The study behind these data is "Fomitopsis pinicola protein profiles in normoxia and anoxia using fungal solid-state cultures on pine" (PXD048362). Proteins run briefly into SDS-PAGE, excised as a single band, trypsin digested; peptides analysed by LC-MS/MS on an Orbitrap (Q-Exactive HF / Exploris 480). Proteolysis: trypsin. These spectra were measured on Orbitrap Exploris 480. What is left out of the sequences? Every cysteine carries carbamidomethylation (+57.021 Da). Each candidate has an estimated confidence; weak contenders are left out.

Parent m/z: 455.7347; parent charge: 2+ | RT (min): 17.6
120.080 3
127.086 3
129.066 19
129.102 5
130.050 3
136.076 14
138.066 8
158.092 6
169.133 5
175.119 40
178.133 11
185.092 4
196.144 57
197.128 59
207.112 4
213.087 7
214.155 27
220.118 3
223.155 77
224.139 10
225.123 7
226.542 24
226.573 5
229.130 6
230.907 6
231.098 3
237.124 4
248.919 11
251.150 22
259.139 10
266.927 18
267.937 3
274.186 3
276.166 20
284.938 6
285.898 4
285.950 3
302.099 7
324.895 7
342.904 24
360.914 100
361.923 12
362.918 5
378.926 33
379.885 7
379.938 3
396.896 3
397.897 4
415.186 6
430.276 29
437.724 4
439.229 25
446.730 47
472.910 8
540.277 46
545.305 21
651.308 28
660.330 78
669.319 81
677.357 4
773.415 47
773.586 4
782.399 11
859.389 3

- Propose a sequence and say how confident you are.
  QIETYTR
Certainty: 0.99

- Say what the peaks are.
  y5 669.319, p-H2O²⁺ 446.730, y4 540.277, y1 175.119, y5-H2O 651.308, a2 214.155, y3 439.229, y2 276.166, imm(Y) 136.076, y6 782.399, b2-H2O 224.139, y2-NH3 259.139, b2-NH3 225.123, y1-NH3 158.092

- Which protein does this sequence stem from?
  C-1-tetrahydrofolate synthase, cytoplasmic (DAEQUDRAFT_750497, A0A165QZ49, Daedalea quercina), residues 883 to 889; number of other genes with the same peptide: 1.

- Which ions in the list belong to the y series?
  y1, y2, y3, y4, y5 and y6.